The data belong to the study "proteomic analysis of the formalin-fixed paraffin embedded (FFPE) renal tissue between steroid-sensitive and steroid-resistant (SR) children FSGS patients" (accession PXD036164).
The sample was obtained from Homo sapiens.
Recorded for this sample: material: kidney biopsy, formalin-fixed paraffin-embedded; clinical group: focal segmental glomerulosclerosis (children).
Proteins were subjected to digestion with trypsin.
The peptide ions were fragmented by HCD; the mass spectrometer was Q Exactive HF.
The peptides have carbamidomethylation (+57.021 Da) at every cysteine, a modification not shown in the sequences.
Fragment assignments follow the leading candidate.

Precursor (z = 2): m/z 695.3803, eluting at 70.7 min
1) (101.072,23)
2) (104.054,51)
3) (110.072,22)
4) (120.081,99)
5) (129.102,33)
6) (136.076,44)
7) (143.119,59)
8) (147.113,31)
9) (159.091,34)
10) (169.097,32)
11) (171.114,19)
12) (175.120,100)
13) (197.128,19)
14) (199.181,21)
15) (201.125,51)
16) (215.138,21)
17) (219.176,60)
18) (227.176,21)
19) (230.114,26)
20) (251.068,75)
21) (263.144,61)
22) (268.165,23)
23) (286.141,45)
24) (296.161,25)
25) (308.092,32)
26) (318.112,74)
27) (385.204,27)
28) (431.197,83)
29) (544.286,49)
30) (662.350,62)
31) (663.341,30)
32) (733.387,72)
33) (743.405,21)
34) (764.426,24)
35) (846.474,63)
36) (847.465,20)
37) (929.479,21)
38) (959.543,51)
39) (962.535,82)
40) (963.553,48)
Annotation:
mz,ion
175.120,y1
662.350,y6
733.387,y7
846.474,y8
959.543,y9
318.112,b3
431.197,b4
544.286,b5
104.054,immonium M
Assignment: [+27.9949]-TGMILLAGEITSR
Confidence: 0.90
Monoisotopic mass: 1388.7334 Da; Taxon: Homo sapiens; Precursor neutral mass: 1388.746 Da; Stretches of unproven order: T1-M3, G8-S12